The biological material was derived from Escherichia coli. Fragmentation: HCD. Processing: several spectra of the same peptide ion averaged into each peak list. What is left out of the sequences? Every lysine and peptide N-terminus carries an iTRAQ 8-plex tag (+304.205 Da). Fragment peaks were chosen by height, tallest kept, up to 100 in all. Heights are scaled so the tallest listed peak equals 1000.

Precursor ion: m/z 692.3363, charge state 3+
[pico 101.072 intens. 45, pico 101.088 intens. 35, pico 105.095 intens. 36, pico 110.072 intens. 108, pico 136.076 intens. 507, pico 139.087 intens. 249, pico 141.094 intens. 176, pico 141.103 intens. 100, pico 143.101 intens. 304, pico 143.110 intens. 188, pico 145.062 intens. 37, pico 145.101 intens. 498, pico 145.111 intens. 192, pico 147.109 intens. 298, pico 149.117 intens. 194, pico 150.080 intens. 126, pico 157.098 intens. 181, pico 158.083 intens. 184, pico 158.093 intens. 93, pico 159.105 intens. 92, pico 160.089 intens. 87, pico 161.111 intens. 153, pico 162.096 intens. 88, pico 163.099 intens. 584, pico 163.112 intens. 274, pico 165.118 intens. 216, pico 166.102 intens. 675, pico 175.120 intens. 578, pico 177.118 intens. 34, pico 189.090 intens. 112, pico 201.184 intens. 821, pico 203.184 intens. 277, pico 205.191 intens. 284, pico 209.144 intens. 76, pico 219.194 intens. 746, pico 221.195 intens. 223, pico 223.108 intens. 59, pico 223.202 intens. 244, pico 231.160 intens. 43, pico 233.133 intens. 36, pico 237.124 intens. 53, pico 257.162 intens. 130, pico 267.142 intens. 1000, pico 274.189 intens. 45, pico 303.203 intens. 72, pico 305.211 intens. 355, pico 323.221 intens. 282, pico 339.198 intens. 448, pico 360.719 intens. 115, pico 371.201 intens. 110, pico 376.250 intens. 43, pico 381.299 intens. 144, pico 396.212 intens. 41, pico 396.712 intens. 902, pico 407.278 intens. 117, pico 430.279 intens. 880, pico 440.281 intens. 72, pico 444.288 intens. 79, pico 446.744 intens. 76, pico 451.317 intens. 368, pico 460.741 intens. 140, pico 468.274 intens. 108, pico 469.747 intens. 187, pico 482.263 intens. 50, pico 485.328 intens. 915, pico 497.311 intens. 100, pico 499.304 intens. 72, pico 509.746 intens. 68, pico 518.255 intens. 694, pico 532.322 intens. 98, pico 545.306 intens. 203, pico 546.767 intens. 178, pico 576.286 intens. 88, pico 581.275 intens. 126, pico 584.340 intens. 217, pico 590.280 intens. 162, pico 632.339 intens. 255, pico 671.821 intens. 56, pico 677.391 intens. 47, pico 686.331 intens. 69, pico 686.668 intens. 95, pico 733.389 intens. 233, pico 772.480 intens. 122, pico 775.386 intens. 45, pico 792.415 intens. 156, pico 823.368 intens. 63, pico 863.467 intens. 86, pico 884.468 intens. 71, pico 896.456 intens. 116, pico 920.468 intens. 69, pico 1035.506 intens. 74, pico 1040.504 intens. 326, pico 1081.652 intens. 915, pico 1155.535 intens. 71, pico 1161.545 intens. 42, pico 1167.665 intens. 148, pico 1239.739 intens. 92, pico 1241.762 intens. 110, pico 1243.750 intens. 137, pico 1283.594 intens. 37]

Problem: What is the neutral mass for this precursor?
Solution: Neutral mass = 3 × (m/z − 1.00728) = 2073.987 Da.

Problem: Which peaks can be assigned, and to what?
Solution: 101.072 [imm(Q)] | 136.076 [imm(Y)] | 158.093 [y1-17] | 175.120 [y1] | 231.160 [b1^2] | 257.162 [y2-17] | 274.189 [y2] | 305.211 [cleaved tag] | 339.198 [b3^2] | 396.712 [b4^2] | 430.279 [y4] | 460.741 [b5^2] | 509.746 [b6-17^2] | 518.255 [b6^2] | 545.306 [y5] | 546.767 [b7^2] | 581.275 [b8-18^2] | 590.280 [b8^2] | 632.339 [y6] | 671.821 [b9^2] | 677.391 [b3] | 686.331 [precursor-18^3] | 686.668 [precursor-17^3] | 733.389 [y7] | 775.386 [b4-17] | 792.415 [b4] | 823.368 [b12^2] | 896.456 [y8] | 920.468 [b5] | 1035.506 [b6] | 1040.504 [y10] | 1155.535 [y11] | 1161.545 [b8-18] | 1283.594 [y12]

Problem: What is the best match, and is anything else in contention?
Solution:
  RTDDQN(deam)GSYTSN(deam)GVVR, very high

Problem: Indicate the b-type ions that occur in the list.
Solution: b1, b3, b4, b5, b6, b7, b8, b9 and b12.

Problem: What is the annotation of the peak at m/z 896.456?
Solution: The annotation at m/z 896.456 is y8, which stands for the last 8 residues (YTSNGVVR), charge 1+.

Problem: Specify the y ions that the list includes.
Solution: y1, y2, y4, y5, y6, y7, y8, y10, y11 and y12.